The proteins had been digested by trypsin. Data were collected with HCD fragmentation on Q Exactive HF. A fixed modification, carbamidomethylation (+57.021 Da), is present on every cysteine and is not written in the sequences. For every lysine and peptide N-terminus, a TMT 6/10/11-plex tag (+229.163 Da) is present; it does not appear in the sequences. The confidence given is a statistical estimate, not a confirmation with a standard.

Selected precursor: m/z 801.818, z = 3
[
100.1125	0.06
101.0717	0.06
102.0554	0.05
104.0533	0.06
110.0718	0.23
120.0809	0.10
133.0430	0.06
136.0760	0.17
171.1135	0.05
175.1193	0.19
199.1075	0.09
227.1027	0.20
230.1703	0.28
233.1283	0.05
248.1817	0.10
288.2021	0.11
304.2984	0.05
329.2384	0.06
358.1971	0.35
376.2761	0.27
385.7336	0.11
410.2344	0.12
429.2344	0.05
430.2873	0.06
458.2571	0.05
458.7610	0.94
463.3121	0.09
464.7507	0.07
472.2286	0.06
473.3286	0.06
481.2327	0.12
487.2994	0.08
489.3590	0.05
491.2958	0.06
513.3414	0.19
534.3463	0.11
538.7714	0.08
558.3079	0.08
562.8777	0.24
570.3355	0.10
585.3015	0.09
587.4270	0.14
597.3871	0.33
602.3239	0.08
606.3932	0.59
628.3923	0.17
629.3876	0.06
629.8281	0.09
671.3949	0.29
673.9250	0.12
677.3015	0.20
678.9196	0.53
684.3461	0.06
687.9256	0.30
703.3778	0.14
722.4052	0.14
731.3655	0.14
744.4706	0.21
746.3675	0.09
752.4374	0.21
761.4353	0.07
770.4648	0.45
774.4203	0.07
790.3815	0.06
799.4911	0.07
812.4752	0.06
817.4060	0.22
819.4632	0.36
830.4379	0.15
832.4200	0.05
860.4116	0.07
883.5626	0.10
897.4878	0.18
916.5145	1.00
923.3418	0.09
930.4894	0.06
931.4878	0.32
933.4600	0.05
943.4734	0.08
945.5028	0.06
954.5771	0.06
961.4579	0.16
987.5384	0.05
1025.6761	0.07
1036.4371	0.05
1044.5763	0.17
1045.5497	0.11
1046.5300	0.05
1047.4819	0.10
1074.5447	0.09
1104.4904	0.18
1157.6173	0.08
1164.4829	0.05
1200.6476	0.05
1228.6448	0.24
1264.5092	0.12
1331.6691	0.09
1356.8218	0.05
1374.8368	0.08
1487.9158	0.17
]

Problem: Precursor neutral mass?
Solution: The m/z less the proton mass (1.00728), all multiplied by 3, is 2402.432 Da.

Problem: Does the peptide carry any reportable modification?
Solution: None.

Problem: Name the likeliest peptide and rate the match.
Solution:
1. KPELVVSYLPPGMASK - 99%

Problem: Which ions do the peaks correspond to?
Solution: imm E 102.0554, imm M 104.0533, imm Y 136.0760, int(PE-CO) 199.1075, int(PE) 227.1027, cleaved tag 230.1703, y1 376.2761, y6 2+ 410.2344, y7 2+ 458.7610, y2 463.3121, b5 2+ 513.3414, y3 534.3463, b6 2+ 562.8777, b1 587.4270, b7-H2O 2+ 597.3871, b7 2+ 606.3932, b8-H2O 2+ 678.9196, b8 2+ 687.9256, y5 722.4052, b9 2+ 744.4706, y6 819.4632, y7 916.5145, b5 1025.6761, b8-H2O 1356.8218, b8 1374.8368, b9 1487.9158
Likely also present: WNTDNTLGTEITVEDQLAR (3+, m/z 802.41): y1 175.1193, y4 487.2994, y5 602.3239, y6 731.3655, b4 746.3675, y7 830.4379, b5 860.4116, y8 931.4878, b6 961.4579, y9 1044.5763, b7 1074.5447